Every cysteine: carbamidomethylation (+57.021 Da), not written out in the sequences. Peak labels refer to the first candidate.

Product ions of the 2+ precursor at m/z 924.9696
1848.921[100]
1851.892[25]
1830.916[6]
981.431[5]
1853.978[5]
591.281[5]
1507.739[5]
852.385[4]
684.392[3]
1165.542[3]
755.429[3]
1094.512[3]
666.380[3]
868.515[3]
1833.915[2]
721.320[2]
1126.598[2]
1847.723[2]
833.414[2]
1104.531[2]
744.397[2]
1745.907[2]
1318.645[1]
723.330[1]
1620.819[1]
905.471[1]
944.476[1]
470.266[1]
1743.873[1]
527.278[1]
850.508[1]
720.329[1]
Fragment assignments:
| m/z | ion |
|---|---|
| 666.380 | b5-H2O |
| 684.392 | b5 |
| 755.429 | b6 |
| 850.508 | b7-H2O |
| 852.385 | y7 |
| 868.515 | b7 |
| 981.431 | y8 |
| 1094.512 | y9 |
| 1126.598 | b9 |
| 1165.542 | y10 |
| 1507.739 | y12 |
| 1620.819 | y13 |
Candidate: EVLQK[hydroxyisobutyryl]AIEENNNFSK (0.45); EVLQK[hydroxyisobutyryl]ALEENNNFSK (0.45)

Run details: Sample from Mus musculus. Sample conditions: material: kidney. Enzyme used for proteolysis: trypsin. Which instrument? timsTOF Pro. Note that fragments of known charge are reported as if singly charged.